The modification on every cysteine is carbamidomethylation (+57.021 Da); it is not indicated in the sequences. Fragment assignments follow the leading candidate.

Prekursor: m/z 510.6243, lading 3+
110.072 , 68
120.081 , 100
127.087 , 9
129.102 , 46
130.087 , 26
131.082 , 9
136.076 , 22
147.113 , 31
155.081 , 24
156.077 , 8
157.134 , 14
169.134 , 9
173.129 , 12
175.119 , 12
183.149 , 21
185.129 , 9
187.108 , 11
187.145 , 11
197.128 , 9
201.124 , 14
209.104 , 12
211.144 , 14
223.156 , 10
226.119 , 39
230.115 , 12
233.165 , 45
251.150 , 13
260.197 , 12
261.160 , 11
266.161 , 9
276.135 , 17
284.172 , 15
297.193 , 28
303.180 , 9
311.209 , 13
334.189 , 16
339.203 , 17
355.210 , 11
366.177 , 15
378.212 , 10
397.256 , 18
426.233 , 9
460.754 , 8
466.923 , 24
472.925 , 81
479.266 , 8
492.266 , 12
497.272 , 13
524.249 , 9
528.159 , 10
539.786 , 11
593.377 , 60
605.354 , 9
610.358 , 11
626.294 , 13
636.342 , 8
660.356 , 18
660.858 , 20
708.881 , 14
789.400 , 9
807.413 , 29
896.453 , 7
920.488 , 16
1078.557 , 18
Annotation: Imm-H (110.072); y1-H2O (129.102); y1-NH3 (130.087); y1 (147.113); a2 (183.149); b2 (211.144); internal-PGA (226.119); y2-H2O (266.161); y2 (284.172); y5 2+ (303.180); a4 (311.209); b4 (339.203); y3 (355.210); internal-DLH (366.177); internal-PGALS (426.233); y8 2+ (460.754); y14 3+ (472.925); y4 (492.266); internal-PGALSA (497.272); y10 2+ (539.786); y5 (605.354); b7 (610.358); y13 2+ (660.356); y13 2+ M+1 (660.858); y14 2+ (708.881); y7-H2O (789.400); y7 (807.413); y8 (920.488); y10 (1078.557)
Plausible peptides:
1) LPGALSALSDLHAHK (99%)
PTMs: none
Monoisotopic mass: 1528.8362 Da
Mass error: +9.7 ppm
Bonds covered: 11 of 14
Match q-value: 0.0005
Measured neutral mass: 1528.851 Da
Cleavage: one end was not made by the enzyme
Order not shown by the fragments: G3-A4, S6-A7, S9-D10

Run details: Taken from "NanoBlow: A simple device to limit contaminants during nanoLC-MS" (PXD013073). Source organism: Mus musculus. Sample conditions: material: brain tryptic digest; dose: 100 ng peptide injected. Cleaved with trypsin. Run on Q Exactive, fragmented with HCD.